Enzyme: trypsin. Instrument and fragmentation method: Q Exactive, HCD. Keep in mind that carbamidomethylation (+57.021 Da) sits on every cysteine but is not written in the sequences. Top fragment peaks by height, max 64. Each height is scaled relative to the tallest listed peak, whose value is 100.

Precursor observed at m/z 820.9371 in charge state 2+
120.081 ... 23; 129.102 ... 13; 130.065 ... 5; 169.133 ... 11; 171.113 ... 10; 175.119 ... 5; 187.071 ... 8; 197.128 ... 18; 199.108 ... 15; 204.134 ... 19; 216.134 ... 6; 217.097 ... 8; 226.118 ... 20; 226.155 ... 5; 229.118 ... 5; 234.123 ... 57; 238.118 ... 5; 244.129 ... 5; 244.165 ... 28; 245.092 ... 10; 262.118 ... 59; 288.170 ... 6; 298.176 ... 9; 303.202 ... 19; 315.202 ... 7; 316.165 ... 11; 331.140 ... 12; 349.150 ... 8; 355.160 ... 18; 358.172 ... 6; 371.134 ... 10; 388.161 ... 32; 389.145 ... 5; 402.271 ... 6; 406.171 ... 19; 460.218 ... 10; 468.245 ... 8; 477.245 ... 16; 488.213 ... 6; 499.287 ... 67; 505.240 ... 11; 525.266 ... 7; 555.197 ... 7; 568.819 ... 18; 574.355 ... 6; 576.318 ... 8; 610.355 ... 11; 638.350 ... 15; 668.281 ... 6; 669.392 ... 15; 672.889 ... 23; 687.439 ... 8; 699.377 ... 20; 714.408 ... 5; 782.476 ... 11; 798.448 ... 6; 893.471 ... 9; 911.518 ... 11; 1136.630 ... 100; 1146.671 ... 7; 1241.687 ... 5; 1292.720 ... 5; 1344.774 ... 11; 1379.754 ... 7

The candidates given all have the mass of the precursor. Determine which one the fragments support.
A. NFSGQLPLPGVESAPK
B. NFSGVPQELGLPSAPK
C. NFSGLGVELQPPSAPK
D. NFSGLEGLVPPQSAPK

Option B.

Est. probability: 99%
Peaks accounted for: 120.081 = Imm-F; 129.102 = y1-H2O; 169.133 = internal VP-CO; 171.113 = internal LG; 197.128 = internal VP; 226.118 = internal PQ; 226.155 = y2-H2O; 234.123 = a2; 244.129 = internal SGV; 244.165 = y2; 245.092 = b2-NH3; 262.118 = b2; 298.176 = y3-NH3; 315.202 = y3; 331.140 = b3-H2O; 349.150 = b3; 355.160 = internal PQE; 388.161 = b4-H2O; 389.145 = b4-NH3; 406.171 = b4; 468.245 = internal PQEL; 477.245 = a5; 488.213 = b5-NH3; 499.287 = y5; 505.240 = b5; 525.266 = internal PQELG; 568.819 = y11++; 638.350 = y13-NH3++; 669.392 = y7; 782.476 = y8; 911.518 = y9; 1136.630 = y11; 1292.720 = y13; 1379.754 = y14